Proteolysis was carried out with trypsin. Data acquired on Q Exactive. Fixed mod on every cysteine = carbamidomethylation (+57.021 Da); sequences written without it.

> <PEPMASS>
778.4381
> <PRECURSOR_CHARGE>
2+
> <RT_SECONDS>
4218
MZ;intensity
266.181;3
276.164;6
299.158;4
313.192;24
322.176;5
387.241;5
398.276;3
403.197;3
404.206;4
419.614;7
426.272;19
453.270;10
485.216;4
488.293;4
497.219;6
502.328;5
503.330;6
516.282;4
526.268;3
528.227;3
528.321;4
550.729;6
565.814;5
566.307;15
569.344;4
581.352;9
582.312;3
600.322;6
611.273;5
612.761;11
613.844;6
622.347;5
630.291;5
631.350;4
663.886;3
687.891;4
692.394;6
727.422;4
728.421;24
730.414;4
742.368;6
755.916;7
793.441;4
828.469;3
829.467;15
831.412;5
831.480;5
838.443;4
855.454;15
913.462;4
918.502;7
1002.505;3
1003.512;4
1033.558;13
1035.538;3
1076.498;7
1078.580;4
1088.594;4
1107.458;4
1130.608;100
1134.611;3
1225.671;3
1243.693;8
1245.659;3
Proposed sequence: ALQLPGFTPELIEK
Confidence: fairly high, 90%
Calculated monoisotopic mass: 1554.8657 Da
Bond coverage: 6 of 13
Residues the ladder does not order: A1-Q3, G6-F7, P9-E10, L11-K14
Matched peaks:
313.192,b3
398.276,a4
403.197,int(PGFT)
426.272,b4
453.270,int(PELI)
502.328,y4
565.814,y10^2
582.312,int(PELIE)
613.844,y11-NH3^2
622.347,y11^2
727.422,b7
728.421,y6
828.469,b8
829.467,y7
1033.558,y9
1130.608,y10
1225.671,y11-H2O
1243.693,y11